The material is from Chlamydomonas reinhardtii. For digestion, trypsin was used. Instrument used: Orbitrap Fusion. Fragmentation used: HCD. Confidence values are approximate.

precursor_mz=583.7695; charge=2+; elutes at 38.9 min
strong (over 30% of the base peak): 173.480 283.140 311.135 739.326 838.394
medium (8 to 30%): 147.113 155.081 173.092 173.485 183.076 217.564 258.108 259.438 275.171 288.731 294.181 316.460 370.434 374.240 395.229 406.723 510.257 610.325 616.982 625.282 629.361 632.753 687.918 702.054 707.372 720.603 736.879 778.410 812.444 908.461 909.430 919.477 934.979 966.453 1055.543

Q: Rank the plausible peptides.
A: {"EAGAVNDDTFK": 0.99}

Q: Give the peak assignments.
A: 147.113 y1; 173.092 a2; 183.076 b2-H2O; 258.108 b3; 294.181 y2; 311.135 b4-H2O; 395.229 y3; 510.257 y4; 625.282 y5; 739.326 y6; 838.394 y7; 909.430 y8; 966.453 y9

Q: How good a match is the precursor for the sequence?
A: The calculated m/z equals 583.7698; accordingly, the error equals -0.6 ppm.